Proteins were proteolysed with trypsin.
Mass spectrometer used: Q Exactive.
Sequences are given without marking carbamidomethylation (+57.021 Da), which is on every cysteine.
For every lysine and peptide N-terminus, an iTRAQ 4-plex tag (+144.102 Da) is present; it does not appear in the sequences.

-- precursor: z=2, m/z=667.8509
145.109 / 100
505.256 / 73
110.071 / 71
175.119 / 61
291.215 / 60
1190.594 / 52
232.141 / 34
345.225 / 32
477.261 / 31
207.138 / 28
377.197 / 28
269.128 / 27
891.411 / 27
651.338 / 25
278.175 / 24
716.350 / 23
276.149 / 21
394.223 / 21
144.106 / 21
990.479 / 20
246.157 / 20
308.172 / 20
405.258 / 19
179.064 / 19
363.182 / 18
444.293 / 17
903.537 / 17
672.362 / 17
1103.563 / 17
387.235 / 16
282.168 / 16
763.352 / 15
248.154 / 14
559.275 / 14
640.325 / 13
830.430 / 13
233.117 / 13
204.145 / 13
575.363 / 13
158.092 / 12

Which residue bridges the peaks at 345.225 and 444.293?
Gap: 99.068 | Match: valine (V) | Residue mass: 99.068

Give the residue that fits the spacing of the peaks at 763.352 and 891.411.
That is a gap of 128.059, so it matches glutamine (Q) (residue mass 128.059).

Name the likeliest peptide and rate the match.
SLVQNNCLSR, confident, 99%

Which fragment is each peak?
- 145.109: tag ion
- 158.092: y1-NH3
- 175.119: y1
- 204.145: a1
- 232.141: b1
- 345.225: b2
- 444.293: b3
- 763.352: y6
- 891.411: y7
- 990.479: y8
- 1103.563: y9

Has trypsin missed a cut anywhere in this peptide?
Zero missed sites.

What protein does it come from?
SWI/SNF complex subunit SMARCC2 (Smarcc2, Q6PDG5), residues 130 to 139.